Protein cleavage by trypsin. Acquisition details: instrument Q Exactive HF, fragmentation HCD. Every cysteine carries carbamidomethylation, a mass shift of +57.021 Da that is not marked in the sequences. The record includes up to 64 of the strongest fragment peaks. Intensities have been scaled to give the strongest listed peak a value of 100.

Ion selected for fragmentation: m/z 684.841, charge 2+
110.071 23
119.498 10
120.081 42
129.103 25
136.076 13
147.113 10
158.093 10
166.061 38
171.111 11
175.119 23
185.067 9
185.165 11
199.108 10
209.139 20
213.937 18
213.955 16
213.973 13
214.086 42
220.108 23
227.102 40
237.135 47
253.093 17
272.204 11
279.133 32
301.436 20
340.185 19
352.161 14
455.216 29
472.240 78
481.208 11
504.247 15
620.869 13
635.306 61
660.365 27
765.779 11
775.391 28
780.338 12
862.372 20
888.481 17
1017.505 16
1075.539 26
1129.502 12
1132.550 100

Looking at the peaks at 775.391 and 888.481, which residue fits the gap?
That is a gap of 113.090, so it matches leucine or isoleucine (L/I) (residue mass 113.084).

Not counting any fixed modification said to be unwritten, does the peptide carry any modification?
No reportable modification.

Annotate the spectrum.
175.119: y1 +R, 660.365: y6, 775.391: y7 +D, 888.481: y8 +I, 1132.550: y10 +DE, 635.306: y11^2 +H, 237.135: b2 +VH, 352.161: b3 +D, 481.208: b4 +E, 158.093: y1-NH3, 209.139: a2, 110.071: Imm-H

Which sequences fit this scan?
VHDEIDSVIGER, 99%